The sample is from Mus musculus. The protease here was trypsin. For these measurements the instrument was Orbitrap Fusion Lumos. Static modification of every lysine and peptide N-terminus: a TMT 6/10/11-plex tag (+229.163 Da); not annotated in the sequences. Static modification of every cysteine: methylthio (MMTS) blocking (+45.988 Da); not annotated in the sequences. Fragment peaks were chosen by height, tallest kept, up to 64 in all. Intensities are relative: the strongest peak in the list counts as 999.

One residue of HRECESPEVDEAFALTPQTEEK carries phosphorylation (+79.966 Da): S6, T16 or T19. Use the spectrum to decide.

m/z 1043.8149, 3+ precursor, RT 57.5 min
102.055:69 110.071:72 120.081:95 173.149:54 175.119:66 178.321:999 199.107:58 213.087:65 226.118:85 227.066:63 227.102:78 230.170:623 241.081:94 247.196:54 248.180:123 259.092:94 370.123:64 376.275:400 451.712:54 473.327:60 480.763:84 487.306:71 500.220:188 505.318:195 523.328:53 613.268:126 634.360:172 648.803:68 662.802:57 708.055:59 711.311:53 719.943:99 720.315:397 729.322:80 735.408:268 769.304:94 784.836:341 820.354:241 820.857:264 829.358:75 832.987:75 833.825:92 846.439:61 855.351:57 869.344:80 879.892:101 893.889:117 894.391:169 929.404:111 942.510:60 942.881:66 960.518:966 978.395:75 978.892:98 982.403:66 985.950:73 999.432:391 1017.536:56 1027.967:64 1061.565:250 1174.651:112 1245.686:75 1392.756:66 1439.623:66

A fit to b10++ at 769.304, y7+ at 1061.565 and y8+ at 1174.651 is obtained with S6 and not with T16. For y4+ at 735.408, y6+ at 960.518 and y7+ at 1061.565, S6 gives a match and placement on T19 gives none. The modified site is S6, giving HRECES(ph)PEVDEAFALTPQTEEK.

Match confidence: 0.99
Peak labels: y1+ +K 376.275, y2+ +E 505.318, y3+ +E 634.360, y4+ +T 735.408, y6+ +PQ 960.518, y6++ 480.763, y7+ +T 1061.565, y8+ +L 1174.651, y9+ +A 1245.686, y10+ +F 1392.756, b2+ +HR 523.328, b10++ 769.304, b11++ +E 833.825, b12++ +A 869.344, b13++ +F 942.881, b14++ +A 978.395, y2-H2O+ 487.306, y5-NH3+ 846.439, y6-H2O+ 942.510, b6-H3PO4+ 999.432, b6-H3PO4++ 500.220, b8-H3PO4++ 613.268, b9-H3PO4++ 662.802, b10-H3PO4+ 1439.623, b10-H3PO4++ 720.315, b11-H3PO4++ 784.836, b12-H3PO4++ 820.354, b13-H3PO4++ 893.889, b14-H3PO4++ 929.404, b15-H3PO4++ 985.950, int. TP 199.107, int. PQ 226.118, int. PE 227.102, int. EE-H2O 241.081, int. EE 259.092, Imm-E 102.055, Imm-H 110.071, Imm-F 120.081, tag ion 230.170, b12-H3PO4++ isotope 820.857, b13-H3PO4++ isotope 894.391, b14++ isotope 978.892